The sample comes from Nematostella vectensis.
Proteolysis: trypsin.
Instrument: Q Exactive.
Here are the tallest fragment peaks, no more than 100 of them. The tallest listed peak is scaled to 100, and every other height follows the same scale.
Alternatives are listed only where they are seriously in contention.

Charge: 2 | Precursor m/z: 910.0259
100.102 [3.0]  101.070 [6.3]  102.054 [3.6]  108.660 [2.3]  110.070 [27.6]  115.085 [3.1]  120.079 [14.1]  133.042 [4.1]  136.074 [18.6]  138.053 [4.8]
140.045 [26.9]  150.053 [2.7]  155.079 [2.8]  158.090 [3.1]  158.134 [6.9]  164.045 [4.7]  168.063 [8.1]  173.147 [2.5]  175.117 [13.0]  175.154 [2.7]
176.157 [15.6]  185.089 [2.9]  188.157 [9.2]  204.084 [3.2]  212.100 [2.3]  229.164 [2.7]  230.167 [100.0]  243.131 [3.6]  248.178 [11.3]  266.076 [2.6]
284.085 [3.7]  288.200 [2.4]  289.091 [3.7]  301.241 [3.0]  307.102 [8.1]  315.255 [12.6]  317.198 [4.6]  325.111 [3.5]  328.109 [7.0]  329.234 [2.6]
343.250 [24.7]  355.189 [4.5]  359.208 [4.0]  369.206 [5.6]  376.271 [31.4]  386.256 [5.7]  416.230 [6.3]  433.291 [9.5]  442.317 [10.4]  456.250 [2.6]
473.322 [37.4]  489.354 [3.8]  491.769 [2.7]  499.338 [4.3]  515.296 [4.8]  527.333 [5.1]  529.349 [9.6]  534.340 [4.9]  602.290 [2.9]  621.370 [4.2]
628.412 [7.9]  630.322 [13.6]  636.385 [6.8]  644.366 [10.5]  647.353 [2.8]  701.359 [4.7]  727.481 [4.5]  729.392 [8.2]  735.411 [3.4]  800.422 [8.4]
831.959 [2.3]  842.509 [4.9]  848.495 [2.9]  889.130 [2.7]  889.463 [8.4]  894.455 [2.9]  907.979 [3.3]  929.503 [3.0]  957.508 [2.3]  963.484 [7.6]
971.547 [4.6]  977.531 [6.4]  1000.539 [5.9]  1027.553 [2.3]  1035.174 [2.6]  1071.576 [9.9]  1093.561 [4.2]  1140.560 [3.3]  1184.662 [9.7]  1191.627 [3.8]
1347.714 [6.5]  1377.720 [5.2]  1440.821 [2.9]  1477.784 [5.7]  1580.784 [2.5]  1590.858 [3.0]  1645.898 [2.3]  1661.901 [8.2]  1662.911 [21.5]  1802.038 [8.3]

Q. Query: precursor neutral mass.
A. (m/z − 1.00728) × 2 = 1818.037 Da.

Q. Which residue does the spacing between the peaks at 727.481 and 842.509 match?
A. The interval measures 115.028 and matches aspartate (D), residue mass 115.027.

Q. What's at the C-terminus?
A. It is lysine (K).

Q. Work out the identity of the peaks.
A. 102.05 E immonium | 230.17 tag ion | 315.26 a1 | 343.25 b1 | 376.27 y1 | 433.29 y2 | 442.32 b2 | 529.35 b3 | 534.34 y3 | 621.37 y4 | 628.41 b4 | 727.48 b5 | 735.41 y5 | 842.51 b6 | 848.50 y6 | 971.55 b7 | 977.53 y7 | 1191.63 y9 | 1377.72 y11

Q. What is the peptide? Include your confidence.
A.
1. [TMT6plex]-LVSVVDELNSTGK[TMT6plex] - 99%

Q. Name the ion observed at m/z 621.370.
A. Peak m/z 621.370 -> y4: the last 4 residues (STGK), charge 1+.

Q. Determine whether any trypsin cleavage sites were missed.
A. No missed cleavages.

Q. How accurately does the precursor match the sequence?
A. theoretical_mz=910.0325; error=-7.2 ppm.